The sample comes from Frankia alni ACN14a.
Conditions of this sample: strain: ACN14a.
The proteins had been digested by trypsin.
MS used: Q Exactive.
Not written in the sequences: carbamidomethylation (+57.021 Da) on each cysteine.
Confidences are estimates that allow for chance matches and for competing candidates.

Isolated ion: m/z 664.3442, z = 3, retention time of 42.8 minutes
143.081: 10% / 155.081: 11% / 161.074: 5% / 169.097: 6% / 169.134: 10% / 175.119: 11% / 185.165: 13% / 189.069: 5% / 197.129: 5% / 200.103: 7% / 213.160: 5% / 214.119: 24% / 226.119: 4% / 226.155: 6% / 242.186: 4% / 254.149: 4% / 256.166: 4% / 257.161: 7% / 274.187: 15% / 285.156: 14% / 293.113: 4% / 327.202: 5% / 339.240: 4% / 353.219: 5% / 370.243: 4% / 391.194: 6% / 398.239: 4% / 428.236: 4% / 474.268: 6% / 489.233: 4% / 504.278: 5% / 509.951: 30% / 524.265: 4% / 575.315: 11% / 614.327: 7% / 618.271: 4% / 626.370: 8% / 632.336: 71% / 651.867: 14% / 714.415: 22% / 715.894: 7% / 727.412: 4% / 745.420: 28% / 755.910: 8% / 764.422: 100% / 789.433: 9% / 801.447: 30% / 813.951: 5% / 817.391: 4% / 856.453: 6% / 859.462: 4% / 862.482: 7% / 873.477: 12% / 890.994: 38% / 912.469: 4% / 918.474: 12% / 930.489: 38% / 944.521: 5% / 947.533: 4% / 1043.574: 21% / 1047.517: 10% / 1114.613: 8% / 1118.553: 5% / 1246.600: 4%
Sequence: GMLKPVYEEAQLGTAEVR, firm
Matched intensity: 33%
Species: Frankia alni
Stretches of unproven order: G1-M2, L3-V6, A15-E16
Assignments: [(175.119, "y1 +R"), (274.187, "y2 +V"), (474.268, "y4 +AE"), (575.315, "y5 +T"), (632.336, "y6 +G"), (745.420, "y7 +L"), (873.477, "y8 +Q"), (944.521, "y9 +A"), (189.069, "b2 +GM"), (626.370, "b6"), (789.433, "b7 +Y"), (918.474, "b8 +E"), (1047.517, "b9 +E"), (524.265, "b9(2+)"), (1118.553, "b10 +A"), (257.161, "y2-NH3"), (614.327, "y6-H2O"), (727.412, "y7-H2O"), (856.453, "y8-NH3"), (428.236, "y8-H2O(2+)"), (161.074, "a2"), (339.240, "int. LKP"), (489.233, "int. PVYE")]